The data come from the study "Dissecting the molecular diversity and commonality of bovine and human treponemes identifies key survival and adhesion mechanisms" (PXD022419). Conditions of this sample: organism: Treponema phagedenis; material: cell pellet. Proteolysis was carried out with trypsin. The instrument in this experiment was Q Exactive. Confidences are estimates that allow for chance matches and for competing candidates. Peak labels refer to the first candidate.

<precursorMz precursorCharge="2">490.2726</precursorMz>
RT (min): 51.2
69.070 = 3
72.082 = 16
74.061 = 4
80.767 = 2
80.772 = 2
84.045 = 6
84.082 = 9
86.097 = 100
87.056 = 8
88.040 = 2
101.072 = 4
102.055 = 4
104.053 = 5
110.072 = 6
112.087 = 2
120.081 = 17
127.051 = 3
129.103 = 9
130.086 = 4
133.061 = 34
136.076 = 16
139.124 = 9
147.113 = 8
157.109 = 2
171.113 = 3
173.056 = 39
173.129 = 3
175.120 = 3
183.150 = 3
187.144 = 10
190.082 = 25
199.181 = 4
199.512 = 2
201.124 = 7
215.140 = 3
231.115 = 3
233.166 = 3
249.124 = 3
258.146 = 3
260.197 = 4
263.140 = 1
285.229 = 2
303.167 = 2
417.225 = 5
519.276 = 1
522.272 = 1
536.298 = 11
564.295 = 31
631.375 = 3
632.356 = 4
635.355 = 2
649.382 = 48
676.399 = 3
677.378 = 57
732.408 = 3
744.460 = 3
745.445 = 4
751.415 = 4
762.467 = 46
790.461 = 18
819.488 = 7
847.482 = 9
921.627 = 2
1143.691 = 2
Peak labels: y1 +N at 133.061, y2 +G at 190.082, y3 +I at 303.167, b3 +RPY at 417.225, b4 +F at 564.295, b5 +I at 677.378, b6 +I at 790.461, b7 +G at 847.482, y2-17 at 173.056, a4 at 536.298, a5 at 649.382, a6 at 762.467, a7 at 819.488, int. IG at 171.113, L/I immonium at 86.097, N immonium at 87.056, R-17 immonium at 112.087, F immonium at 120.081, Y immonium at 136.076
Best match: RPYFIIGN (more likely than not, 80%) / RPYFILGN (less likely, 15%)